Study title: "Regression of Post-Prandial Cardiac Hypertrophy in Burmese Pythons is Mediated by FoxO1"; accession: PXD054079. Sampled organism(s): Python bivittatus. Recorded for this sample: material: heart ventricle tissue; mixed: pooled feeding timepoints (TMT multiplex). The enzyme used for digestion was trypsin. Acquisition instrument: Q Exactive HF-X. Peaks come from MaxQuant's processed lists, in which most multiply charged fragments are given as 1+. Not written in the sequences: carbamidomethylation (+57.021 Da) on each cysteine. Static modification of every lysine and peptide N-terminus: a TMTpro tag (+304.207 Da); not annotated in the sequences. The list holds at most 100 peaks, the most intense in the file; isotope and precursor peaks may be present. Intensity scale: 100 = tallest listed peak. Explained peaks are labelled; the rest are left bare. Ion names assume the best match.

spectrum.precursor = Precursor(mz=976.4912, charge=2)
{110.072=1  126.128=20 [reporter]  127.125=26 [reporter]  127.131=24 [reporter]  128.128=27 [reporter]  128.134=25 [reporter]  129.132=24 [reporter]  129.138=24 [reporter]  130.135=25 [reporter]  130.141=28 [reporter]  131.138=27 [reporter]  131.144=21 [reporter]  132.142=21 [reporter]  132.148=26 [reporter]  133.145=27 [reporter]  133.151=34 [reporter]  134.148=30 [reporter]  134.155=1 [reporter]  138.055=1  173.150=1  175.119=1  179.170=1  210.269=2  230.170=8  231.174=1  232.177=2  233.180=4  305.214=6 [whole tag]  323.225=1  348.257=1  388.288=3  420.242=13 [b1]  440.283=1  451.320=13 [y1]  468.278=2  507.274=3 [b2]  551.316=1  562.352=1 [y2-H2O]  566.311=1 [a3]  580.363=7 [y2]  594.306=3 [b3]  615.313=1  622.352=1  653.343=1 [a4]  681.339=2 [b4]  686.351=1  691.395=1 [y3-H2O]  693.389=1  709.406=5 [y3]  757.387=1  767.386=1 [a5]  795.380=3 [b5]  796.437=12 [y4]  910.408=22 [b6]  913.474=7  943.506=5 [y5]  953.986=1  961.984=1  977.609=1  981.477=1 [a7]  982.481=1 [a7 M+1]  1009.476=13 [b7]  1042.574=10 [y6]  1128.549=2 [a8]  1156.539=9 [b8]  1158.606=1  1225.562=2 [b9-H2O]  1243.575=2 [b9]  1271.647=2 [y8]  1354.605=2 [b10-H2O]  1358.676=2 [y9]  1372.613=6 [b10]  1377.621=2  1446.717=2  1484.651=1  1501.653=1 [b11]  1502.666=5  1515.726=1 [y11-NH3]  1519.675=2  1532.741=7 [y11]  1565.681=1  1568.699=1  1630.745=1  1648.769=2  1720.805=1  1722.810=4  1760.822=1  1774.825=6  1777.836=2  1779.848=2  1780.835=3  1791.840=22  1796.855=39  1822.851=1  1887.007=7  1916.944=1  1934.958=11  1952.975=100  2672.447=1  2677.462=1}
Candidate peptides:
  DSSSNDVFSEEK: 99%
Bonds covered: 11 of 11
Protein: LIM domain only protein 7 isoform X3 (LMO7, A0A9F5IFL9)
Taxon: Python bivittatus
Precursor neutral mass: 1950.968 Da
Order not shown by the fragments: none